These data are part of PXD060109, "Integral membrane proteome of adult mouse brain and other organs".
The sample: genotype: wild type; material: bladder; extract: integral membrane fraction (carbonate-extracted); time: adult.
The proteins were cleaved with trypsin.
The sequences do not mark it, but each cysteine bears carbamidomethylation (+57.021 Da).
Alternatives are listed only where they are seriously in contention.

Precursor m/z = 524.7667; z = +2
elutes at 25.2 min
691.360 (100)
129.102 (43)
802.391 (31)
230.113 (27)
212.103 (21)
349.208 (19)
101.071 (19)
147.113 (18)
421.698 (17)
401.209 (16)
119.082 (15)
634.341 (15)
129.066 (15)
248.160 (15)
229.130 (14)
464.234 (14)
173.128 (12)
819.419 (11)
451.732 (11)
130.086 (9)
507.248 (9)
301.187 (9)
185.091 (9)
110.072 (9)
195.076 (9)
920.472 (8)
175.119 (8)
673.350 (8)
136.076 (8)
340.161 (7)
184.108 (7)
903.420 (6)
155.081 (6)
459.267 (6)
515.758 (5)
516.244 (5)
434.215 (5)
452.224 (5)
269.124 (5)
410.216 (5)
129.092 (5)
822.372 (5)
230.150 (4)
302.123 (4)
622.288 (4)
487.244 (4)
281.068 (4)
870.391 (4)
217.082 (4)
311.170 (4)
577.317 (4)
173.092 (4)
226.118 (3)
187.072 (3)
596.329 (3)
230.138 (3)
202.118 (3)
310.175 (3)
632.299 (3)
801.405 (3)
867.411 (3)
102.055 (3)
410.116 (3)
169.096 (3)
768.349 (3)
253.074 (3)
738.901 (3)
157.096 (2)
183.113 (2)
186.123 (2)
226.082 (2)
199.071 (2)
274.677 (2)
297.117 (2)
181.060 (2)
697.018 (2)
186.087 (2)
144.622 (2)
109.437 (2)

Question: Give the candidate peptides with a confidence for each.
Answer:
- GATQGGLDTTK, probability 0.99

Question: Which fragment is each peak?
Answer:
147.113  y1+
248.160  y2+
349.208  y3+
464.234  y4+
577.317  y5+
634.341  y6+
691.360  y7+
819.419  y8+
410.216  y8++
920.472  y9+
129.066  b2+
230.113  b3+
129.102  y1-H2O+
130.086  y1-NH3+
230.150  y2-H2O+
673.350  y7-H2O+
801.405  y8-H2O+
802.391  y8-NH3+
401.209  y8-H2O++
451.732  y9-H2O++
452.224  y9-NH3++
212.103  b3-H2O+
340.161  b4-H2O+
101.071  a2+
202.118  a3+
515.758  precursor-H2O++
155.081  int. AT-H2O
173.092  int. AT
186.087  int. QG
199.071  int. DT-H2O
217.082  int. DT

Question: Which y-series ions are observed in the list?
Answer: y1, y2, y3, y4, y5, y6, y7, y8 and y9.

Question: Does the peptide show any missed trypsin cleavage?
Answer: No site was missed.

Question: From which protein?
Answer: Perilipin-4 (Plin4, O88492), residues 906 to 916.